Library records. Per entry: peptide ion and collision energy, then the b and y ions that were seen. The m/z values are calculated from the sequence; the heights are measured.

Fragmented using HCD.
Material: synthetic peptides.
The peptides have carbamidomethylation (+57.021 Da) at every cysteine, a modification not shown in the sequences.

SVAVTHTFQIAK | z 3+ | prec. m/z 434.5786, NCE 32
147.113 (0.650) [y1]
187.108 (0.930) [b2]
218.150 (0.750) [y2]
258.145 (0.080) [b3]
331.234 (0.300) [y3]
422.737 (0.670) [y7++]
459.293 (0.140) [y4]
473.261 (0.720) [y8++]
522.795 (0.160) [y9++]
558.314 (0.670) [y10++]
606.361 (0.320) [y5]
607.848 (0.040) [y11++]
707.409 (1.000) [y6]
844.468 (0.390) [y7]
945.515 (0.480) [y8]

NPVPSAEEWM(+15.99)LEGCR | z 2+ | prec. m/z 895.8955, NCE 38
175.119 (0.182) [y1]
212.103 (0.727) [b2]
311.171 (1.000) [b3]
335.150 (0.045) [y2]
392.171 (0.659) [y3]
521.214 (0.159) [y4]
634.298 (0.205) [y5]
781.333 (0.068) [y6]
967.412 (0.136) [y7]
1096.455 (0.091) [y8]
1225.498 (0.045) [y9]
1383.567 (0.068) [y11]
1399.620 (0.136) [b12]
1480.620 (0.182) [y12]

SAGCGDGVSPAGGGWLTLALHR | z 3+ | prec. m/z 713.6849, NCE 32
159.076 (0.300) [b2]
175.119 (0.280) [y1]
216.098 (0.110) [b3]
305.195 (0.030) [y5++]
312.178 (0.280) [y2]
355.719 (0.070) [y6++]
376.129 (0.100) [b4]
412.261 (0.060) [y7++]
425.262 (0.260) [y3]
433.150 (0.030) [b5]
496.299 (0.520) [y4]
505.301 (0.030) [y8++]
533.811 (0.030) [y9++]
548.177 (0.090) [b6]
562.322 (0.040) [y10++]
590.833 (0.140) [y11++]
605.198 (0.030) [b7]
609.383 (0.410) [y5]
626.352 (0.090) [y12++]
674.878 (1.000) [y13++]
704.267 (0.100) [b8]
710.431 (0.960) [y6]
718.394 (0.780) [y14++]
767.928 (0.040) [y15++]
791.299 (0.090) [b9]
796.439 (0.090) [y16++]
823.515 (0.610) [y7]
853.952 (0.030) [y17++]
882.463 (0.160) [y18++]
959.389 (0.030) [b11]
962.478 (0.020) [y19++]
990.989 (0.060) [y20++]
1009.594 (0.120) [y8]
1066.616 (0.140) [y9]
1123.637 (0.130) [y10]
1130.453 (0.080) [b14]
1180.659 (0.310) [y11]
1251.696 (0.160) [y12]
1316.532 (0.040) [b15]
1348.748 (0.230) [y13]
1435.781 (0.100) [y14]

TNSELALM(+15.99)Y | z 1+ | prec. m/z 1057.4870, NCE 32
182.081 (0.010) [y1]
216.098 (0.400) [b2]
303.130 (0.280) [b3]
329.117 (1.000) [y2]
432.173 (0.450) [b4]
442.201 (0.310) [y3]
513.238 (0.060) [y4]
545.257 (0.230) [b5]
616.294 (0.320) [b6]
626.322 (0.050) [y5]
729.378 (0.090) [b7]
876.413 (0.010) [b8]

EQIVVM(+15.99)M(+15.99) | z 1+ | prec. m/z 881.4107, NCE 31
166.053 (0.260) [y1]
258.108 (0.350) [b2]
313.089 (1.000) [y2]
371.193 (0.340) [b3]
412.157 (0.530) [y3]
470.261 (0.240) [b4]
511.225 (0.120) [y4]

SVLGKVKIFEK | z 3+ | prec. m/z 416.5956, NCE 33
147.113 (0.420) [y1]
187.108 (0.470) [b2]
276.155 (0.190) [y2]
382.239 (0.030) [y6++]
413.281 (0.080) [b8++]
423.224 (0.430) [y3]
446.287 (0.250) [y7++]
474.797 (0.960) [y8++]
531.340 (1.000) [y9++]
536.308 (0.370) [y4]
580.874 (0.030) [y10++]
584.377 (0.020) [b6]
664.403 (0.510) [y5]
763.471 (0.700) [y6]
891.566 (0.090) [y7]
948.588 (0.310) [y8]